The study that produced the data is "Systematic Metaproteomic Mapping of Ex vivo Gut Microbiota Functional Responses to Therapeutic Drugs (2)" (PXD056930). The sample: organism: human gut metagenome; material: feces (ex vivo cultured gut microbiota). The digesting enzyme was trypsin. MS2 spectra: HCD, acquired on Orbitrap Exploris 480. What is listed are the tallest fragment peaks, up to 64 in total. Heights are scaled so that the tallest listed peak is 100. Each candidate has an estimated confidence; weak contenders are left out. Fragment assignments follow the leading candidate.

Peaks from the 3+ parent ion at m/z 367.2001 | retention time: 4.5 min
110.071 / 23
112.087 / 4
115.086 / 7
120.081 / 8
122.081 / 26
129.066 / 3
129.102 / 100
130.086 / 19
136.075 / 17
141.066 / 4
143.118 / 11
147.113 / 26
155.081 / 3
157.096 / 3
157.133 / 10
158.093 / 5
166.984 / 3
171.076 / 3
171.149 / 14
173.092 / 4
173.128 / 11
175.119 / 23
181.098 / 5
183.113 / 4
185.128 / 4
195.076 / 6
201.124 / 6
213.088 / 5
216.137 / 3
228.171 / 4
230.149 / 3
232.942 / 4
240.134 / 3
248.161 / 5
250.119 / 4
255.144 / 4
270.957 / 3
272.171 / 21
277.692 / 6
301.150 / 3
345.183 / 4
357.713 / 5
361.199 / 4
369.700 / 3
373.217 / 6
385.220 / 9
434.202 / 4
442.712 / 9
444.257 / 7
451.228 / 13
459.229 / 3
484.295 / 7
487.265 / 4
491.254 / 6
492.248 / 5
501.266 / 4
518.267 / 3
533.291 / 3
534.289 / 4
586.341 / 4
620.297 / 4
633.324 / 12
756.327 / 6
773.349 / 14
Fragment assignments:
175.119 → y1 +R
272.171 → y2 +P
373.217 → y3 +T
487.265 → y4 +N
773.349 → y7 +GDN
451.228 → y8^2 +K
158.093 → y1-17
255.144 → y2-17
756.327 → y7-17
442.712 → y8-17^2
492.248 → y9-17^2
171.149 → a2
361.199 → precursor-18^3
301.150 → int KGD
112.087 → imm(R-17)
Candidate: VVKGDNNTPR (firm, 99%)
Modified residues: none; Formula: C45H78N16O16; Monoisotopic mass: 1098.5782 Da; Matched intensity: 24%; Bond coverage: 6 of 9; Neutral mass: 1098.578 Da; Stretches of unproven order: G4-N6